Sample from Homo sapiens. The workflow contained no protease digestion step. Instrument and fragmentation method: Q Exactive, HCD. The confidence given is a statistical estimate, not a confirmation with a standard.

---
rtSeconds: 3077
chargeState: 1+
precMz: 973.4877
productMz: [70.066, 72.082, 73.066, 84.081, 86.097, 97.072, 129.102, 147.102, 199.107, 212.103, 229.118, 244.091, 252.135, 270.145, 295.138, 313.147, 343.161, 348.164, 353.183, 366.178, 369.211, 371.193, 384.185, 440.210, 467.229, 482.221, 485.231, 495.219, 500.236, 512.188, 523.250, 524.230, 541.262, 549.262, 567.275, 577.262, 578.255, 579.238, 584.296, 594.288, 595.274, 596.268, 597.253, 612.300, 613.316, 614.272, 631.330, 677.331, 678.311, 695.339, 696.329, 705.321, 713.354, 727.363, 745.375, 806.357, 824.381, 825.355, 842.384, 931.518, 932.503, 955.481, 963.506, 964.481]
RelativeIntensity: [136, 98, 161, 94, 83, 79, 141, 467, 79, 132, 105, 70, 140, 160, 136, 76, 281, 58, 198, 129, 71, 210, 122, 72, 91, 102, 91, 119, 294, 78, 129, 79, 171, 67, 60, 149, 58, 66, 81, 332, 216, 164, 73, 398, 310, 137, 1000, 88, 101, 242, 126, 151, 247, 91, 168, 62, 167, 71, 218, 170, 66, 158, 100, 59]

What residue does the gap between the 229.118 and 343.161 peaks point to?
With a residue mass of 114.043, asparagine (N) matches the gap of 114.043.

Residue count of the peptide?
Residues: 9.

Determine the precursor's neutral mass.
From (m/z − 1.00728) × 1 we get 972.480 Da.

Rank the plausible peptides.
VENPTATEI (99%)

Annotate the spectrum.
631.330 y6 | 745.375 y7 | 229.118 b2 | 343.161 b3 | 440.210 b4 | 541.262 b5 | 612.300 b6 | 713.354 b7 | 842.384 b8 | 613.316 y6-H2O | 727.363 y7-H2O | 523.250 b5-H2O | 524.230 b5-NH3 | 594.288 b6-H2O | 595.274 b6-NH3 | 695.339 b7-H2O | 696.329 b7-NH3 | 824.381 b8-H2O | 825.355 b8-NH3 | 955.481 precursor-H2O | 199.107 PT internal | 212.103 NP internal | 244.091 EN internal | 252.135 PTA-H2O internal | 270.145 PTA internal | 371.193 PTAT internal | 384.185 NPTA internal | 500.236 PTATE internal | 70.066 immonium P | 72.082 immonium V | 86.097 immonium L/I

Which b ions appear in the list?
b2, b3, b4, b5, b6, b7 and b8.

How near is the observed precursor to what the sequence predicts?
The theoretical m/z is 973.4837, which gives an error of +4.1 ppm.

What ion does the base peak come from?
It is y6 at m/z 631.330: the last 6 residues (PTATEI), charge 1+.

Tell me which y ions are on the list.
y6 and y7.